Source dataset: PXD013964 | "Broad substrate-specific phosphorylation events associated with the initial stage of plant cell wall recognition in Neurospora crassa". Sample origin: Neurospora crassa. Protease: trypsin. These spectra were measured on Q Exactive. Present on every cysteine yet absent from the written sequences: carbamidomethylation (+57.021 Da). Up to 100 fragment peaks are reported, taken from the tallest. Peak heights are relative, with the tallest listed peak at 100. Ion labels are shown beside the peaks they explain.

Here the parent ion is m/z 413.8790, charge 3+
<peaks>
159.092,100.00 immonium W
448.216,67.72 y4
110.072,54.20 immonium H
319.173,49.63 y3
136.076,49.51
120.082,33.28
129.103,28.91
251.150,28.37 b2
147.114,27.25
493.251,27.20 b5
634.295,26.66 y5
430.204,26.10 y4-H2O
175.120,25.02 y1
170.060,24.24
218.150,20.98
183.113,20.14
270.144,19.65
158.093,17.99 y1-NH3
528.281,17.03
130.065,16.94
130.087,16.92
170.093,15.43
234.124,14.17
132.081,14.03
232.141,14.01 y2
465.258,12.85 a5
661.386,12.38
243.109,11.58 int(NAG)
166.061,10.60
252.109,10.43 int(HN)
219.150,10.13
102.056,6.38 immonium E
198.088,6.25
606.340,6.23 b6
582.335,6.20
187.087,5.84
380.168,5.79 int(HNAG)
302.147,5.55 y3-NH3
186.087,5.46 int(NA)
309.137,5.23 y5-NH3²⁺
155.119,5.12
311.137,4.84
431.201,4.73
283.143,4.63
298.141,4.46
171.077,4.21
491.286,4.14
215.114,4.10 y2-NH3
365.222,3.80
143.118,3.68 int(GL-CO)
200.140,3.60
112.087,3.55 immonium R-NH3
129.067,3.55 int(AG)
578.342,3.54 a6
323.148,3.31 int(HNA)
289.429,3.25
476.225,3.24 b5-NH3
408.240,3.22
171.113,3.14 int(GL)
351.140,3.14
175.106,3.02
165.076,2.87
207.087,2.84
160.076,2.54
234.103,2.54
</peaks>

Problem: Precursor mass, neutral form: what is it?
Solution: 1238.615 Da, which is the difference m/z − 1.00728 multiplied by 3.

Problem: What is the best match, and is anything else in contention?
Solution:
#1 IHNAGLWESGR	0.99